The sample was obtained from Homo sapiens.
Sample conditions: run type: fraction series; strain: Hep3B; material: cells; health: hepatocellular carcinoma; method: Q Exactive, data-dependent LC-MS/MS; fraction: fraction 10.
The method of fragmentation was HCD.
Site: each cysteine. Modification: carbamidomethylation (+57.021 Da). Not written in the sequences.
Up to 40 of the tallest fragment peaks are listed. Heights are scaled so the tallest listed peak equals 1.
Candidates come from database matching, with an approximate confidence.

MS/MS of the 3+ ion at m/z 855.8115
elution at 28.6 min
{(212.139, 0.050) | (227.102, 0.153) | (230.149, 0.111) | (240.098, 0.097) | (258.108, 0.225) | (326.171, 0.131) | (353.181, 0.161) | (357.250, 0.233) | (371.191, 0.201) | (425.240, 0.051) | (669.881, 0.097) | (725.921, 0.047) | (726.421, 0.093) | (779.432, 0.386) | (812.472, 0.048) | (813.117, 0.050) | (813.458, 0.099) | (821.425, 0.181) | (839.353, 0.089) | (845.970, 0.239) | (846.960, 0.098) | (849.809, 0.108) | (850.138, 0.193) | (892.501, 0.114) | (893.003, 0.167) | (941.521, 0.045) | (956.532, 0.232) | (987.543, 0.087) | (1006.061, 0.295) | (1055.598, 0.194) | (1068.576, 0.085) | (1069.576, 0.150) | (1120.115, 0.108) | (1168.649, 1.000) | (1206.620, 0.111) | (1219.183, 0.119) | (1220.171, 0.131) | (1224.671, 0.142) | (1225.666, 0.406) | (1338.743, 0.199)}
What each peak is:
* 212.14 = b2-H2O+
* 227.10 = int(PE)
* 230.15 = b2+
* 326.17 = int(PEV)
* 357.25 = y3+
* 425.24 = int(PEVV)
* 779.43 = y22+++
* 813.12 = y23+++
* 813.46 = y23+++ M+1
* 849.81 = prec-H2O+++
* 850.14 = prec-NH3+++
* 892.50 = y17++
* 893.00 = y17++ M+1
* 956.53 = y18++
* 987.54 = y10+
* 1006.06 = y19++
* 1055.60 = y20++
* 1120.12 = y21++
* 1168.65 = y22++
* 1219.18 = y23++
Proposed peptides:
  KTPEVVQSTRPIIEGSISQGTPIK 90%
PTMs: none; Precursor mass error: -1.8 ppm; Intensity explained: 58%; Bond coverage: 9 of 23; Measured neutral mass: 2564.413 Da; Order taken from the database: S8-E14, G15-T21, P22-K24